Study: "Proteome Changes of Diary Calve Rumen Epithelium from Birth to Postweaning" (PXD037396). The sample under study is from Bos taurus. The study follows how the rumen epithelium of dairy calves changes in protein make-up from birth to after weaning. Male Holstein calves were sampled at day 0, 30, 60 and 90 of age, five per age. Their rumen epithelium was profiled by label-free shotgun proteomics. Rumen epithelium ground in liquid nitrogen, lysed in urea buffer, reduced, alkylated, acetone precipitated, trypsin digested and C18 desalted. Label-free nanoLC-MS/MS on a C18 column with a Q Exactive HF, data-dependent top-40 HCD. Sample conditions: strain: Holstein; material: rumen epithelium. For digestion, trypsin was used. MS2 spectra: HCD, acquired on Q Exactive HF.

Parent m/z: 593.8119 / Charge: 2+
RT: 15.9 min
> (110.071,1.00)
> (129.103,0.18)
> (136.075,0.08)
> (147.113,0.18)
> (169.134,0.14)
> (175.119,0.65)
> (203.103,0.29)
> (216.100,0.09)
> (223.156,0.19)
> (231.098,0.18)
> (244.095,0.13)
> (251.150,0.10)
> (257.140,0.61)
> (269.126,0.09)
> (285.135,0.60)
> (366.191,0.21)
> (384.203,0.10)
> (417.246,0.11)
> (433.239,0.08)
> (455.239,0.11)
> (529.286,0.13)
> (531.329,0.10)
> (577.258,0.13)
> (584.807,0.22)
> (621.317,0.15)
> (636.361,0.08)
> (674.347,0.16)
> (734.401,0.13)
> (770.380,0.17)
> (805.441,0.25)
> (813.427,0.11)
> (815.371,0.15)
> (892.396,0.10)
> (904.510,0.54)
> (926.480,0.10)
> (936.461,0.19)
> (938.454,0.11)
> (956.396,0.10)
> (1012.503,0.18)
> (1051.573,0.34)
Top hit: ENLRQEIER
Probability: 0.98
Modified residues: none
Chemical formula: C48H83N17O18
Calculated mass: 1185.6102 Da
Explained intensity: 30%
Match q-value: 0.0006
Protein: Desmoplakin (DSP, E1BKT9)
Residues: 1788-1796
Organism: Bos taurus
Neutral mass: 1185.609 Da
What each peak is:
| m/z | ion |
|---|---|
| 175.119 | y1 |
| 417.246 | y3 |
| 674.347 | y5 |
| 529.286 | y8²⁺ |
| 244.095 | b2 |
| 257.140 | b4²⁺ |
| 770.380 | b6 |
| 1012.503 | b8 |
| 813.427 | y6-NH3 |
| 216.100 | a2 |
| 584.807 | precursor-H2O²⁺ |